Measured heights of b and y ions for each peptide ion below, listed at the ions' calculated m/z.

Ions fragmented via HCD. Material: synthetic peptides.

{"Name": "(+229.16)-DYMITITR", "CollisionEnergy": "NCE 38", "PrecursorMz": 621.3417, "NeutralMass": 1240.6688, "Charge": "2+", "Mz": [175.1190, 276.1666, 345.1971, 389.2507, 490.2984, 508.2605, 603.3824, 639.3010, 734.4229, 752.3850, 853.4327, 897.4863, 966.5168, 1067.5645], "int": [1000, 150, 580, 80, 140, 390, 120, 950, 170, 610, 690, 630, 90, 100], "annotation": ["y1", "y2", "b1", "y3", "y4", "b2", "y5", "b3", "y6", "b4", "b5", "y7", "b6", "b7"]}

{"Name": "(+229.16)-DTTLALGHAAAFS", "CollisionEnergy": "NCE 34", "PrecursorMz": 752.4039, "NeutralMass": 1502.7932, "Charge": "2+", "Mz": [253.1183, 345.1971, 446.2448, 519.7927, 547.2925, 555.3113, 590.8298, 603.2885, 626.3484, 660.3766, 731.4137, 844.4977, 901.5192, 1038.5781], "int": [40, 210, 30, 1000, 90, 850, 660, 20, 280, 170, 330, 200, 600, 20], "annotation": ["y2", "b1", "b2", "b8++", "b3", "b9++", "b10++", "y6", "b11++", "b4", "b5", "b6", "b7", "b8"]}

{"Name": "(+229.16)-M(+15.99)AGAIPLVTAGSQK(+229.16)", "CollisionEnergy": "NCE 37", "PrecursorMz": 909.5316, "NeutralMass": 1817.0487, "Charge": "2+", "Mz": [376.2757, 377.2056, 448.2427, 504.3343, 505.2642, 576.3013, 591.3663, 648.3878, 689.3854, 719.4249, 786.4381, 820.4726, 899.5222, 919.5410, 998.5906, 1032.6251, 1129.6779, 1242.7620, 1313.7991, 1370.8204, 1441.8575], "int": [380, 130, 50, 190, 70, 370, 150, 320, 260, 280, 10, 430, 30, 180, 20, 50, 1000, 90, 30, 60, 60], "annotation": ["y1", "b1", "b2", "y2", "b3", "b4", "y3", "y4", "b5", "y5", "b6", "y6", "b7", "y7", "b8", "y8", "y9", "y10", "y11", "y12", "y13"]}

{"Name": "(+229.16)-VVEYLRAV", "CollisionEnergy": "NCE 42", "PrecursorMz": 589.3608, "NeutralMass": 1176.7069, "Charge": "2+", "Mz": [118.0863, 189.1234, 329.2386, 345.2245, 428.3070, 458.3085, 495.3027, 530.8213, 557.3496, 621.3719, 720.4130, 750.4145, 833.4970, 849.4828], "int": [100, 120, 470, 90, 310, 90, 270, 30, 1000, 290, 710, 180, 210, 330], "annotation": ["y1", "y2", "b1", "y3", "b2", "y4", "b6++", "b7++", "b3", "y5", "b4", "y6", "b5", "y7"]}

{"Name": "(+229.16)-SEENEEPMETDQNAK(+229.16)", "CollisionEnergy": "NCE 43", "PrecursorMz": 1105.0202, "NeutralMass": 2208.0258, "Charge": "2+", "Mz": [317.2022, 376.2757, 446.2448, 447.3128, 561.3558, 575.2874, 689.3303, 804.4413, 818.3729, 905.4890, 947.4155, 1034.5316, 1044.4683, 1165.5720, 1175.5088, 1262.6249, 1304.5514], "int": [700, 920, 1000, 700, 460, 930, 650, 150, 980, 160, 630, 50, 130, 50, 60, 130, 40], "annotation": ["b1", "y1", "b2", "y2", "y3", "b3", "b4", "y5", "b5", "y6", "b6", "y7", "b7", "y8", "b8", "y9", "b9"]}

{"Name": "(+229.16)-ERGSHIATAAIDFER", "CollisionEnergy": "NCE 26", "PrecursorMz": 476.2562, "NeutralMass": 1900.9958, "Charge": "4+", "Mz": [175.1190, 226.1186, 283.6321, 303.8416, 304.1616, 327.5207, 340.1741, 361.2032, 384.8823, 398.7168, 408.5613, 451.2299, 455.2588, 484.5983, 490.7774, 541.3012, 566.2569, 576.8198, 612.3383, 668.8804, 679.3409, 726.3939, 750.3781, 821.4152, 922.4629], "int": [60, 20, 20, 30, 60, 90, 90, 110, 130, 270, 70, 290, 130, 20, 210, 270, 820, 700, 1000, 20, 220, 30, 110, 30, 30], "annotation": ["y1", "y3++", "y4++", "b6+++", "y2", "b7+++", "y5++", "b8+++", "b9+++", "b5++", "b10+++", "y3", "b6++", "b12+++", "b7++", "b8++", "y4", "b9++", "b10++", "b11++", "y5", "b12++", "y6", "y7", "y8"]}

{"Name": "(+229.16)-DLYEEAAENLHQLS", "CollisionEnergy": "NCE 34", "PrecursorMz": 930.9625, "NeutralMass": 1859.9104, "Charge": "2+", "Mz": [106.0499, 110.0706, 345.1971, 347.1925, 458.2812, 484.2514, 621.3445, 711.3784, 750.3871, 757.8699, 821.8992, 878.4412, 879.4297, 950.4669, 1021.5040, 1150.5465, 1264.5895, 1377.6736, 1514.7324], "int": [40, 1000, 330, 40, 230, 230, 250, 20, 340, 370, 510, 140, 510, 500, 430, 420, 680, 370, 20], "annotation": ["y1", "imm(H)", "b1", "y3", "b2", "y4", "b3", "y6", "b4", "b11++", "b12++", "b13++", "b5", "b6", "b7", "b8", "b9", "b10", "b11"]}

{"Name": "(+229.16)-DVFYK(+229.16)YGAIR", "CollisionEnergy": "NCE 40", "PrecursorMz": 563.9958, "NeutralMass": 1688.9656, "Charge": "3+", "Mz": [175.1190, 288.2030, 345.1971, 359.2401, 416.2616, 444.2656, 468.7950, 550.3267, 556.3312, 579.3250, 591.3340, 623.8609, 637.8629, 666.3737, 673.3951, 701.8922, 754.3973, 758.4342, 936.5828, 1099.6461], "int": [1000, 70, 620, 30, 230, 260, 40, 80, 430, 120, 230, 170, 80, 390, 240, 270, 80, 100, 10, 20], "annotation": ["y1", "y2", "b1", "y3", "y4", "b2", "y6++", "y7++", "b5++", "y5", "b3", "y8++", "b6++", "b7++", "y9++", "b8++", "b4", "b9++", "y6", "y7"]}

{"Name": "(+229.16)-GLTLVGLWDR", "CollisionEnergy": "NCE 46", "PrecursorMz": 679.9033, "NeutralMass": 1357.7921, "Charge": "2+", "Mz": [175.1190, 287.1917, 290.1459, 400.2757, 476.2252, 501.3234, 589.3093, 614.4075, 646.3307, 713.4759, 745.3992, 770.4974, 858.4832, 883.5814, 959.5309, 1072.6150], "int": [1000, 360, 80, 290, 70, 680, 30, 550, 90, 200, 60, 350, 40, 30, 40, 10], "annotation": ["y1", "b1", "y2", "b2", "y3", "b3", "y4", "b4", "y5", "b5", "y6", "b6", "y7", "b7", "y8", "y9"]}

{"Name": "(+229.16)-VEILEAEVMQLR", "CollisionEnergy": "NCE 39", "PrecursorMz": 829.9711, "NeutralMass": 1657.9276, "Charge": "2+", "Mz": [175.1190, 288.2030, 329.2386, 416.2616, 458.2812, 547.3021, 571.3653, 646.3705, 684.4493, 775.4131, 813.4919, 846.4502, 884.5291, 975.4928, 1013.5717, 1088.5769, 1112.6400, 1201.6609, 1243.6805, 1330.7035, 1371.7391], "int": [530, 100, 500, 70, 1000, 70, 440, 330, 300, 80, 470, 440, 320, 240, 580, 290, 240, 260, 90, 480, 50], "annotation": ["y1", "y2", "b1", "y3", "b2", "y4", "b3", "y5", "b4", "y6", "b5", "y7", "b6", "y8", "b7", "y9", "b8", "y10", "b9", "y11", "b10"]}